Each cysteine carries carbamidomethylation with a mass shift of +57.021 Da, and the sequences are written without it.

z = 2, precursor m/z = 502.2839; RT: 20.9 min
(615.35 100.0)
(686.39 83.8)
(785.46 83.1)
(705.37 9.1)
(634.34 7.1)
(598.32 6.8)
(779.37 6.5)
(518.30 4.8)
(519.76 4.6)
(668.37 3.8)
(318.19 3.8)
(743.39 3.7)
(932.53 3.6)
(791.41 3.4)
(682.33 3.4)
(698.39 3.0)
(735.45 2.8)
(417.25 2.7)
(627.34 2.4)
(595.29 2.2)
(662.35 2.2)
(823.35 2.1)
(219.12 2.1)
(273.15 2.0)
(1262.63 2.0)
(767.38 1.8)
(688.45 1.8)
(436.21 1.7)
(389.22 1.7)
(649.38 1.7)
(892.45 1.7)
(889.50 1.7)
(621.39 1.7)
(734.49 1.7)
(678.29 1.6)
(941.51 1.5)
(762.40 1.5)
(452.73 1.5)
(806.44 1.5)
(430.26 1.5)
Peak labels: 318.19: b3 | 389.22: b4 | 417.25: y3 | 518.30: y4 | 598.32: y5-NH3 | 615.35: y5 | 668.37: y6-H2O | 686.39: y6 | 785.46: y7 | 932.53: y8
Candidate sequences:
1) AFVAPTIER: 0.99
Modified residues: none | Molecular formula: C46H74N12O13 | Mass error: +3.4 ppm | Bond coverage: 6 of 8 | Order not fixed by the main ion series: I7-R9

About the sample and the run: The sample was taken from Phytophthora nicotianae. Enzymatic digestion was performed using trypsin. Recorded on timsTOF Pro.